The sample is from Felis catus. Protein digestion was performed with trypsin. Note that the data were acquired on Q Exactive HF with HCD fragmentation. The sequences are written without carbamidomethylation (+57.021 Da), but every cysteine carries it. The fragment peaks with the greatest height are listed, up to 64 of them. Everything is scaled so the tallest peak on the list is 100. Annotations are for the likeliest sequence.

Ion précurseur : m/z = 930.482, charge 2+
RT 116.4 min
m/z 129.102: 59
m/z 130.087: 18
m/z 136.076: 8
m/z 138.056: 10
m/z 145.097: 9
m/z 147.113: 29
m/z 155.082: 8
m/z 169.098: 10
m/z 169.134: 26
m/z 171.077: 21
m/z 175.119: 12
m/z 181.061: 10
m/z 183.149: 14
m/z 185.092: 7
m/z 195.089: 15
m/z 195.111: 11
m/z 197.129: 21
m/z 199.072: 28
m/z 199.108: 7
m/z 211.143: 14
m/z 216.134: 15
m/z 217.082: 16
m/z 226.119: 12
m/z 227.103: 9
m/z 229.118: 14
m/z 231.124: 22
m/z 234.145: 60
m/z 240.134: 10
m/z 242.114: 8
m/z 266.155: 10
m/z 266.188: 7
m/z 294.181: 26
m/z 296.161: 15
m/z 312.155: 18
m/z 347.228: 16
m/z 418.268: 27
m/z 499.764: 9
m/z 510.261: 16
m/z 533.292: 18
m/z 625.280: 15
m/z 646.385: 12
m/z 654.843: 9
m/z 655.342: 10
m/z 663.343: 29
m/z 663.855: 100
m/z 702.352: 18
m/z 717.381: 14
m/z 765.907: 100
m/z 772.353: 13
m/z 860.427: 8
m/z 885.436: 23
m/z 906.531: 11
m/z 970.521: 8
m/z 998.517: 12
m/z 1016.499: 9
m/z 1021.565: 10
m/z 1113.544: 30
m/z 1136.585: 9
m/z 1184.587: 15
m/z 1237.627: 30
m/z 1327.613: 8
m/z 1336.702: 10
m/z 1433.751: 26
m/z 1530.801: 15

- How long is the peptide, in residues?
  It contains 17 residues.

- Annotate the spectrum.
  y1 +K (147.113) | y2 +S (234.145) | y3 +L (347.228) | y4 +A (418.268) | y5 +D (533.292) | y6 +L (646.385) | y8 +FL (906.531) | y9 +D (1021.565) | y10 +D (1136.585) | y11 +T (1237.627) | y12 +V (1336.702) | y13 +P (1433.751) | y13^2+ (717.381) | y14 +P (1530.801) | y14^2+ (765.907) | b2 +ES (217.082) | y1-H2O (129.102) | y1-NH3 (130.087) | y2-H2O (216.134) | b2-H2O (199.072) | b3-H2O (312.155) | internal PPV (294.181) | internal PPVTDD (625.280)

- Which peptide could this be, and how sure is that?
  ESLPPVTDDFLLDALSK
Certainty: 99%
Also possible: nothing close

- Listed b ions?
  b2.

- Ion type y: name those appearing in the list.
  y1, y2, y3, y4, y5, y6, y8, y9, y10, y11, y12, y13 and y14.

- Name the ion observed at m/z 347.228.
  Ion y3 is the peak at m/z 347.228: the last 3 residues (LSK), charge 1+.

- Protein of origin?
  Calpastatin (CAST, A0ABI7WUM1), residues 586 to 602.